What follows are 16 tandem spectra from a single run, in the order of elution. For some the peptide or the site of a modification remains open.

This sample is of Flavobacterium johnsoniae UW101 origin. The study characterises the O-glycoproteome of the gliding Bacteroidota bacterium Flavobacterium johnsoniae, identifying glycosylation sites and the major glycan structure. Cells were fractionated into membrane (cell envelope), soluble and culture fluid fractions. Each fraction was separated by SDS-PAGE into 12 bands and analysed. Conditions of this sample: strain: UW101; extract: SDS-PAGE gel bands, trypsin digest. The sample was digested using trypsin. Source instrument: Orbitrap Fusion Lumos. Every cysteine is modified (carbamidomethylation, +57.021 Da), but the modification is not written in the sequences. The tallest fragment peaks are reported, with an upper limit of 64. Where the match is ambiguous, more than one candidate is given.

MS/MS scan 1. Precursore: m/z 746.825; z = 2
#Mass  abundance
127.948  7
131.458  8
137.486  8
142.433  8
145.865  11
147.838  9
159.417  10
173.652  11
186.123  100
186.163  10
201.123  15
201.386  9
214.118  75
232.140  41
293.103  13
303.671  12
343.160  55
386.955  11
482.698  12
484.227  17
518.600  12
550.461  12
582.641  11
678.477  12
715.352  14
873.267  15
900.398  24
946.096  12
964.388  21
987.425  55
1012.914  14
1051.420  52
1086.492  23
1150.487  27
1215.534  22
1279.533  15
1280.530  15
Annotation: 186.123 a2, 214.118 b2, 232.140 y2, 343.160 b3, 482.698 y8(2+), 484.227 y4, 964.388 y8, 1051.420 y9, 1150.487 y10, 1279.533 y11, 1280.530 y11 iso1
Peptide: NVEVSGPYM[Dioxidation]HDGR (prob. 85%)
Share of listed intensity explained: 54% | Bond coverage: 6 of 12 | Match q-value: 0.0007

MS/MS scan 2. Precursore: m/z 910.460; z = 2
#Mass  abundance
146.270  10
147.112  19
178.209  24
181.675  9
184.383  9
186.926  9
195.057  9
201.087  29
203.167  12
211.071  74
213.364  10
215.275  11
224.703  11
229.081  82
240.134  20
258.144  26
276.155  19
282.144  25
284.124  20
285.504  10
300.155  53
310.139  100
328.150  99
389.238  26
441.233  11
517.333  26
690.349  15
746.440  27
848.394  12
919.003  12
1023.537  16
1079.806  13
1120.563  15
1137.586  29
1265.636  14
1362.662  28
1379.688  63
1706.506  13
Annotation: 147.112 y1, 201.087 a2, 211.071 b2-H2O, 229.081 b2, 258.144 y2-H2O, 276.155 y2, 300.155 a3, 310.139 b3-H2O, 328.150 b3, 389.238 y3, 441.233 b4, 517.333 y4, 690.349 y11(2+), 746.440 y6, 1023.537 y8, 1120.563 y9-NH3, 1137.586 y9, 1265.636 y10, 1362.662 y11-NH3, 1379.688 y11
Peptide: [Delta:H(2)C(2)]-DSVINQNNYTQKLEK (prob. 90%)
Share of listed intensity explained: 76% | Bond coverage: 11 of 14 | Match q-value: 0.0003

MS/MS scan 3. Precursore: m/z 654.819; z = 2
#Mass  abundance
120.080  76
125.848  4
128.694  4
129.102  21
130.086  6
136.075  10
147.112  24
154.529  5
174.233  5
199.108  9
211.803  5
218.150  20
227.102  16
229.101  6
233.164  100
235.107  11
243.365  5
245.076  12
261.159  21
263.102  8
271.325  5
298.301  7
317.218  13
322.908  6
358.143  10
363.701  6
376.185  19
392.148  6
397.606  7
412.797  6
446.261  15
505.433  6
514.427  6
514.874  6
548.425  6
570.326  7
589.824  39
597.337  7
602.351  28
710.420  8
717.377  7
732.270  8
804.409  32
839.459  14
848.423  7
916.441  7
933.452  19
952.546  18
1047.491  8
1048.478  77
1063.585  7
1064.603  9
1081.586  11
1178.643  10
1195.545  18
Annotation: 120.080 immonium F, 129.102 y1-H2O, 130.086 y1-NH3, 147.112 y1, 218.150 y2, 233.164 a2, 235.107 int(FD-CO), 245.076 int(DE), 261.159 b2, 263.102 int(FD), 317.218 y3, 376.185 b3, 392.148 int(FDE), 446.261 y4, 602.351 y6, 717.377 y7, 804.409 y8, 933.452 y9, 1048.478 y10, 1195.545 y11
Peptide: LFDESN[Deamidated]GVEVAK (prob. 99%)
Share of listed intensity explained: 64% | Bond coverage: 10 of 11 | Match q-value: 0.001

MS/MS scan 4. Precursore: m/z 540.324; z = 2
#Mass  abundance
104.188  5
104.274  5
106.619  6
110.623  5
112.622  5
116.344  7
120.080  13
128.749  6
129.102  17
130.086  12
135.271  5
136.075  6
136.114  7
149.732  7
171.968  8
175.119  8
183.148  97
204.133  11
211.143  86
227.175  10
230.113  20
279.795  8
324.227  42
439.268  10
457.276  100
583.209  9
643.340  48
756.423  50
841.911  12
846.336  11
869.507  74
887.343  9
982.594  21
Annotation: 129.102 y1-H2O, 130.086 y1-NH3, 183.148 a2, 204.133 y2, 211.143 b2, 227.175 int(LL), 324.227 b3, 457.276 y5, 643.340 y7, 756.423 y8, 869.507 y9, 982.594 y10
Peptide: PLLIGEPGVGK (prob. 99%)
Share of listed intensity explained: 77% | Bond coverage: 6 of 10 | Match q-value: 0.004

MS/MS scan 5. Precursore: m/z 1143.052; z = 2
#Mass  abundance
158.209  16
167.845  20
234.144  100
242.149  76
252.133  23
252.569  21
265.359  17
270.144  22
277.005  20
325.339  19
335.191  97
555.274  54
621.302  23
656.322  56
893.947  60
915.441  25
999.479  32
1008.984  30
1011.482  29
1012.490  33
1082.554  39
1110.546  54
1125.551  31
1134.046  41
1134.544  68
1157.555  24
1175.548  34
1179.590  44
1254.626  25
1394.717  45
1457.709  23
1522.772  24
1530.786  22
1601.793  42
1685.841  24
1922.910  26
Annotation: 234.144 y2, 242.149 a2, 252.133 b2-H2O, 270.144 b2, 335.191 y3, 555.274 y5, 656.322 y6, 893.947 y17(2+), 915.441 y9, 999.479 y19-H2O(2+), 1011.482 b9, 1012.490 b9 iso1, 1082.554 a10, 1110.546 b10, 1134.046 precursor-H2O(2+), 1134.544 precursor-NH3(2+), 1175.548 y11
Peptide: [Acetyl]-NINDGEAVRVPYSTATGYTSK (prob. 50%)

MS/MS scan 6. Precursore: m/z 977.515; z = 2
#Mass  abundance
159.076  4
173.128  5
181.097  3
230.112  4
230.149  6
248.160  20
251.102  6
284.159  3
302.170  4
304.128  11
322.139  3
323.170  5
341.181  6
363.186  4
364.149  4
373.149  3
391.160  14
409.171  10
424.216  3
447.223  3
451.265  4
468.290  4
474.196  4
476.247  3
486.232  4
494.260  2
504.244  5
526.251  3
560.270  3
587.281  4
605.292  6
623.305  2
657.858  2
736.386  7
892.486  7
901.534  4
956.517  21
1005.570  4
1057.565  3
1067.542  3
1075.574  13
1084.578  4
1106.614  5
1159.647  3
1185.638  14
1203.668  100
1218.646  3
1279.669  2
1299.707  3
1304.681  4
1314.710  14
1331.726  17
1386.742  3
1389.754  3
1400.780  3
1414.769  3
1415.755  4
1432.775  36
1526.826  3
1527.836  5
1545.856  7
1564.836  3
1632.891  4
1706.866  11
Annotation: 159.076 b2, 230.112 int(TQ), 230.149 y2-H2O, 248.160 y2, 251.102 int(YS), 284.159 int(SLT-H2O), 302.170 int(SLT), 304.128 b3-H2O, 322.139 b3, 363.186 y3, 364.149 int(FDT), 391.160 b4-H2O, 409.171 b4, 468.290 int(PTIR), 504.244 b5-H2O, 605.292 b6-H2O, 623.305 b6, 657.858 y11-NH3(2+), 736.386 y6, 892.486 y7, 1005.570 y8, 1106.614 y9, 1203.668 y10, 1218.646 b11, 1314.710 y11-NH3, 1331.726 y11, 1414.769 y12-H2O, 1415.755 y12-NH3, 1432.775 y12, 1527.836 y13-H2O, 1545.856 y13, 1632.891 y14, 1706.866 b15
Peptide: GTYSLTQPTIRP[Oxidation]IFDTK (prob. 55%)

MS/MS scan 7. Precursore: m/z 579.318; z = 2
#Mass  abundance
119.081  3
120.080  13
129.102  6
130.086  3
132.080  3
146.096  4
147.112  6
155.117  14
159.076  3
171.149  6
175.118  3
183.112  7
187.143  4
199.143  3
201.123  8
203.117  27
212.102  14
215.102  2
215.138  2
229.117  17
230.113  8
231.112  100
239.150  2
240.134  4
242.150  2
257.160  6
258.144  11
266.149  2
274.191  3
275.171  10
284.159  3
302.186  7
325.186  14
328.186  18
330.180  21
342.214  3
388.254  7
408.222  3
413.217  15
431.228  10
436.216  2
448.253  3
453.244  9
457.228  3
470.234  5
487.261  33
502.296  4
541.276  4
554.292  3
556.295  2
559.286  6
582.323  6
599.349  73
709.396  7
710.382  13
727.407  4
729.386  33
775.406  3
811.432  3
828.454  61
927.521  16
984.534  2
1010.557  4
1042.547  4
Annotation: 120.080 immonium F, 129.102 y1-H2O, 130.086 y1-NH3, 146.096 a1, 147.112 y1, 183.112 int(VT-H2O), 201.123 int(VT), 203.117 a2, 212.102 int(PN), 230.113 int(TQ), 231.112 b2, 242.150 int(IQ), 257.160 y2-H2O, 258.144 y2-NH3, 275.171 y2, 302.186 a3, 325.186 int(PNI), 330.180 b3, 388.254 y3, 413.217 b4-H2O, 431.228 b4, 453.244 int(QPNI), 502.296 y4, 541.276 b5-H2O, 559.286 b5, 582.323 y5-NH3, 599.349 y5, 710.382 y6-NH3, 727.407 y6, 811.432 y7-NH3, 828.454 y7, 927.521 y8, 984.534 y9
Peptide: [Delta:H(2)C(2)]-FGVTQPNIQK (prob. 85%)
Share of listed intensity explained: 71% | Bond coverage: 9 of 9 | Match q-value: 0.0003

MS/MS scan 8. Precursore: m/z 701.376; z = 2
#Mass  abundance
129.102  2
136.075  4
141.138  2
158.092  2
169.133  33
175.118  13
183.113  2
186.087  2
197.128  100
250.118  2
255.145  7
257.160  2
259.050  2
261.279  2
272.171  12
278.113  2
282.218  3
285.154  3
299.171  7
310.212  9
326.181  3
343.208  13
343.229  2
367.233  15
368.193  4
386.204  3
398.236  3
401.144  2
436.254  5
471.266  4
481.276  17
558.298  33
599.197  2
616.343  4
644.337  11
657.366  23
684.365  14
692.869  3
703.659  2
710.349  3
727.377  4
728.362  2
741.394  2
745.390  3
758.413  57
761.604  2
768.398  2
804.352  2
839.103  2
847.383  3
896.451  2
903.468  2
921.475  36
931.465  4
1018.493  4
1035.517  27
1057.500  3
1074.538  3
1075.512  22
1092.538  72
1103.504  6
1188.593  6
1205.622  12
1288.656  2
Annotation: 136.075 immonium Y, 158.092 y1-NH3, 169.133 a2, 175.118 y1, 197.128 b2, 250.118 int(NY-CO), 255.145 y2-NH3, 272.171 y2, 278.113 int(NY), 282.218 a3, 285.154 int(IGN), 310.212 b3, 326.181 y3-NH3, 343.208 y3, 367.233 b4, 386.204 int(VSQA), 471.266 y4, 481.276 b5, 558.298 y5, 616.343 a6, 644.337 b6, 657.366 y6, 692.869 precursor-NH3(2+), 727.377 b7-H2O, 728.362 b7-NH3, 741.394 y7-NH3, 745.390 b7, 758.413 y7, 903.468 y8-H2O, 921.475 y8, 1018.493 y9-NH3, 1035.517 y9, 1074.538 y10-H2O, 1075.512 y10-NH3, 1092.538 y10, 1188.593 y11-NH3, 1205.622 y11
Peptide: [Delta:H(2)C(2)]-LGIGNYTVSQAPR (prob. 85%)
Share of listed intensity explained: 87% | Bond coverage: 11 of 12 | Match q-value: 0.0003

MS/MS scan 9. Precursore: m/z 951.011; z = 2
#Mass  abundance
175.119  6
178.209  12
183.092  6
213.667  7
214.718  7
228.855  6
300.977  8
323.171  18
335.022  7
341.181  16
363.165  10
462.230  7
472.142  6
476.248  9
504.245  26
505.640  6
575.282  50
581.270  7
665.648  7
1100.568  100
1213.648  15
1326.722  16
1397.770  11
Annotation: 175.119 y1, 323.171 b3-H2O, 341.181 b3, 363.165 int(QYA), 462.230 y4, 476.248 a4, 504.245 b4, 575.282 b5, 1100.568 y10, 1213.648 y11, 1397.770 y13
Peptide: [Delta:H(2)C(2)]-VSQYALLPQGKVEATDR (prob. 40%)

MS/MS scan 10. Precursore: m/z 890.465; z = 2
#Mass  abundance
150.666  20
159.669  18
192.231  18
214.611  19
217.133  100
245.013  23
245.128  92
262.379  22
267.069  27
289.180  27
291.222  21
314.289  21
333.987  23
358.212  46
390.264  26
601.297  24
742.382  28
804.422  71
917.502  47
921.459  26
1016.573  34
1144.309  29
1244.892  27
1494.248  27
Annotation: 217.133 a2, 245.128 b2, 358.212 b3, 601.297 b5, 804.422 y7, 917.502 y8, 1016.573 y9
Peptide: [Delta:H(2)C(2)]-AFLDQYVIGQDQTKK (prob. 40%)

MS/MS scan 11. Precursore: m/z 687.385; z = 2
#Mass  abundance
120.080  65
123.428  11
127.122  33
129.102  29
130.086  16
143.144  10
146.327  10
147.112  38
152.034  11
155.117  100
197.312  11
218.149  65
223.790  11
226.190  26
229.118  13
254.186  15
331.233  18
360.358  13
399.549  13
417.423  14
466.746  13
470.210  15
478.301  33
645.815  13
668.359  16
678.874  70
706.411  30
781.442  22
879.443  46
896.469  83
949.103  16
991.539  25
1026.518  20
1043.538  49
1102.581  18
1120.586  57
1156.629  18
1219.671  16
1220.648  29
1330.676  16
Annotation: 120.080 immonium F, 127.122 a1, 129.102 y1-H2O, 130.086 y1-NH3, 147.112 y1, 155.117 b1, 218.149 y2, 226.190 a2, 229.118 int(VE), 254.186 b2, 331.233 y3, 478.301 y4, 668.359 b6, 678.874 precursor-NH3(2+), 706.411 y6, 781.442 b7, 879.443 b8-NH3, 896.469 b8, 991.539 y9, 1026.518 b9-NH3, 1043.538 b9, 1102.581 y10-H2O, 1120.586 y10, 1156.629 b10
Peptide: [Delta:H(2)C(2)]-KVEGLDLDFLAK (prob. 90%)
Share of listed intensity explained: 80% | Bond coverage: 9 of 11 | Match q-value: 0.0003

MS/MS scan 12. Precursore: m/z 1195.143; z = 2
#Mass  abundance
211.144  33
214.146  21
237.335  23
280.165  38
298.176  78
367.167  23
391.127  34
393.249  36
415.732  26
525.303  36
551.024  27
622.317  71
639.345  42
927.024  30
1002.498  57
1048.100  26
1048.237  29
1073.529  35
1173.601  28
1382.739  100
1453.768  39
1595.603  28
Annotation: 211.144 b2, 280.165 b3-H2O, 298.176 b3, 393.249 b4-H2O, 525.303 b5, 622.317 b6-NH3, 639.345 b6, 1002.498 y10, 1073.529 y11, 1382.739 y14, 1453.768 y15
Peptide: [Delta:H(2)C(2)]-LASLNNPSIAPIVAGNLGNGQNTK (prob. 40%)

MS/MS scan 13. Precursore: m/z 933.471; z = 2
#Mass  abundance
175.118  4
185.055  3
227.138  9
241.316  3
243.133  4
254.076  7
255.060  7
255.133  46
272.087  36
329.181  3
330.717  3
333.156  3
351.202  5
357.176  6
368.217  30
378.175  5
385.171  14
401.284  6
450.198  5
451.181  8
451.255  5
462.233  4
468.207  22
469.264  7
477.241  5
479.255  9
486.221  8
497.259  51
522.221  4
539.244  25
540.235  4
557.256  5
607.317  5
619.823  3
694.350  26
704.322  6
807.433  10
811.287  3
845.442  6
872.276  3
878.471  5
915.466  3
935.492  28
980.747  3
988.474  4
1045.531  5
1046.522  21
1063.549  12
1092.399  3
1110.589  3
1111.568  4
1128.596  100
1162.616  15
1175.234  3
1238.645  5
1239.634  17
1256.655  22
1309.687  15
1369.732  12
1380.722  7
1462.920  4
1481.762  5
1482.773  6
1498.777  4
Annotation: 254.076 b2-H2O, 255.060 b2-NH3, 272.087 b2, 329.181 int(NLT), 333.156 int(QGF), 351.202 y3, 357.176 a3, 385.171 b3, 462.233 y4-NH3, 468.207 b4-H2O, 479.255 y4, 486.221 b4, 539.244 b5-H2O, 557.256 b5, 607.317 y5, 694.350 y6, 704.322 b6, 807.433 y7, 878.471 y8, 935.492 y9, 988.474 b9, 1045.531 y10-H2O, 1046.522 y10-NH3, 1063.549 y10, 1162.616 y11, 1309.687 y12, 1380.722 y13, 1481.762 y14, 1482.773 y14 iso1
Peptide: [Acetyl]-DNLTAFVQGAISQQGFK (prob. 80%)

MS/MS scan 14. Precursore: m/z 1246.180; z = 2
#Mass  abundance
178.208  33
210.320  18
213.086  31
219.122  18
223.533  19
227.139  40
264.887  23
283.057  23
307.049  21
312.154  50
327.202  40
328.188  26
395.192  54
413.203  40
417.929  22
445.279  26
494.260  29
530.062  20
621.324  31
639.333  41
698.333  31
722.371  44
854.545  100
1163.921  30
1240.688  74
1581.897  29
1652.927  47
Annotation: 213.086 int(PD), 227.139 b2, 312.154 int(PDV), 328.188 b3, 413.203 int(TPDV), 445.279 y4, 621.324 b6-H2O, 639.333 b6, 722.371 b7-H2O, 854.545 y8, 1240.688 y12, 1581.897 y15, 1652.927 y16
Peptide: [Acetyl]-LATPDVTVADLIGDVDPIKAANLK (prob. 30%)

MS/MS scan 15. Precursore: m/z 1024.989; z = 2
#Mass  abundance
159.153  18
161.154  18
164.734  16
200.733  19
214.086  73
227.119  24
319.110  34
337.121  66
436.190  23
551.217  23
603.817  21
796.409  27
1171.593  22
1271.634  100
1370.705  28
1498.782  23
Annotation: 319.110 b2-H2O, 337.121 b2, 436.190 b3, 551.217 b4, 796.409 y6, 1271.634 y11, 1370.705 y12
Peptide: [Acetyl]-FM[Oxidation]VDQVTSTSVNFNVFR (prob. 40%)

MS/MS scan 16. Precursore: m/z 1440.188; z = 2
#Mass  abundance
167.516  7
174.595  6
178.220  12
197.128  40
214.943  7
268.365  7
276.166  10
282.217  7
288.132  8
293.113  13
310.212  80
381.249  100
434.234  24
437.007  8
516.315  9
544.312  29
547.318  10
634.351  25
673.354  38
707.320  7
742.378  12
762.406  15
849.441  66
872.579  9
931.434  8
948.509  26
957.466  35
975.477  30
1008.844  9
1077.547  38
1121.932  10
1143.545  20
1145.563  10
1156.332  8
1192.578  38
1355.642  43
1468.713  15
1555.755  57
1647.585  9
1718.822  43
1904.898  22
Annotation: 197.128 b2, 276.166 y2, 282.217 a3, 288.132 int(TW), 293.113 int(YE), 310.212 b3, 381.249 b4, 434.234 y4, 516.315 a5, 544.312 b5, 547.318 y5, 634.351 y6, 673.354 b6, 742.378 b7-H2O, 762.406 y7, 849.441 y8, 948.509 y9, 957.466 b9-H2O, 975.477 b9, 1077.547 y10, 1143.545 b10-H2O, 1192.578 y11, 1355.642 y12, 1468.713 y13, 1555.755 y14, 1718.822 y15, 1904.898 y16
Peptide: [Delta:H(2)C(2)]-LGLAYESNTWYSLYDEVSQSLGTTR (prob. 90%)
Share of listed intensity explained: 88% | Bond coverage: 19 of 24 | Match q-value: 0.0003